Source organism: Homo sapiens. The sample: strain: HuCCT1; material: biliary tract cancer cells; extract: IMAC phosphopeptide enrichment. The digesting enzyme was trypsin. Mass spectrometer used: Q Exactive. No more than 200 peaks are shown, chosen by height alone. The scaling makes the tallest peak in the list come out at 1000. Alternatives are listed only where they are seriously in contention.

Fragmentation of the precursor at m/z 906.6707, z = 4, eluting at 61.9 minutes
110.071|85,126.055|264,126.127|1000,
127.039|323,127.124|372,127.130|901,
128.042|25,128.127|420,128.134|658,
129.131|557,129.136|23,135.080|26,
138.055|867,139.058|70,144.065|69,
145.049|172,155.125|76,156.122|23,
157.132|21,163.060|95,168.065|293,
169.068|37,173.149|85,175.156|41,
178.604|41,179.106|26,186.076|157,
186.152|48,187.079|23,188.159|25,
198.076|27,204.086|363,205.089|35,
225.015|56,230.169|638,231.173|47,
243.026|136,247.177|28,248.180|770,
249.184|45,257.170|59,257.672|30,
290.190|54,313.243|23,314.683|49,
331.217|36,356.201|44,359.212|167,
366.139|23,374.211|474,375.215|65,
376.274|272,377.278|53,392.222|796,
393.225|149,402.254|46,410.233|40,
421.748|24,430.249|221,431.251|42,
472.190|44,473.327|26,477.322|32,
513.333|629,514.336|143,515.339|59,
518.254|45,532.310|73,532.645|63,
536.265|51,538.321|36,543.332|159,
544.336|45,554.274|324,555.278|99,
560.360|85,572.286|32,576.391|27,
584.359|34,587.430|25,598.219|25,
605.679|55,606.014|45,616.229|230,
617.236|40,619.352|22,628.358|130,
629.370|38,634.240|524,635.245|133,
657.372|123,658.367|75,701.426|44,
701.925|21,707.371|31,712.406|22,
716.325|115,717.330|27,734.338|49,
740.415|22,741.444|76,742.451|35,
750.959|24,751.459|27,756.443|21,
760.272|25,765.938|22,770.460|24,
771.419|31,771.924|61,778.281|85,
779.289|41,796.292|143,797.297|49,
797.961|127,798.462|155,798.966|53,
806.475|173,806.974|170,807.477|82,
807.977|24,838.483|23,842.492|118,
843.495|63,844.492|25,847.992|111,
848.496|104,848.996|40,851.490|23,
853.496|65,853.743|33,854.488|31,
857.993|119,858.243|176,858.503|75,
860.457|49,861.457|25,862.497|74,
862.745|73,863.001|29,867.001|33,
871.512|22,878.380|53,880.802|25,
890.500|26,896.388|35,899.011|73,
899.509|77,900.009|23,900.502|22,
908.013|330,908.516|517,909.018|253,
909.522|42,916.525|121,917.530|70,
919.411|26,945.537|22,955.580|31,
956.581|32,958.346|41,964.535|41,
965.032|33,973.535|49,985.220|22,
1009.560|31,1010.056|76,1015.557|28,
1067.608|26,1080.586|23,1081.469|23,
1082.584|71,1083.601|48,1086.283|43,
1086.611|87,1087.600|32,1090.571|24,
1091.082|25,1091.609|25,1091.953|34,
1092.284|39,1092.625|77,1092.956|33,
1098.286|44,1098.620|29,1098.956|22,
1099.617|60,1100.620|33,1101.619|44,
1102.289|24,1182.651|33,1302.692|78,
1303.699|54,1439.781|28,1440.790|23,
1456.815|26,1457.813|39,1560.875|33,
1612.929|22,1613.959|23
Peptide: (tmt)-EAINITLDHK(tmt) plus an N-glycan near 2011 Da; its composition is open, taking the precursor as the M+1 isotope peak, 0.90
Measured neutral mass: 3622.654 Da
Matched peaks:
ion	m/z
Imm-H	110.071
reporter	126.127
reporter	127.124
reporter	127.130
reporter	128.127
reporter	128.134
reporter	129.131
reporter	129.136
oxonium HexNAc fragment	138.055
oxonium HexNAc fragment M+1	139.058
oxonium HexNAc fragment	144.065
oxonium HexNAc-2H2O	168.065
oxonium HexNAc-2H2O M+1	169.068
oxonium HexNAc-H2O	186.076
oxonium HexNAc-H2O M+1	187.079
oxonium HexNAc	204.086
oxonium HexNAc M+1	205.089
whole tag	230.169
whole tag M+1	231.173
y2++	257.170
y2++ M+1	257.672
y3++	314.683
a1	331.217
b1	359.212
y1	376.274
y1 M+1	377.278
a2	402.254
b2	430.249
b2 M+1	431.251
y2	513.333
y2 M+1	514.336
y2 M+2	515.339
b3	543.332
b3 M+1	544.336
Y1+++	605.679
Y1+++ M+1	606.014
y3	628.358
b4	657.372
y4	741.444
y4 M+1	742.451
Y0++	806.475
Y0++ M+1	806.974
Y0++ M+2	807.477
Y0++ M+3	807.977
y5	842.492
y5 M+1	843.495
y5 M+2	844.492
b6-H2O	853.496
y6	955.580
y6 M+1	956.581
Y2++	1009.560
b8-NH3	1082.584
b8	1099.617
b8 M+1	1100.620
b8 M+2	1101.619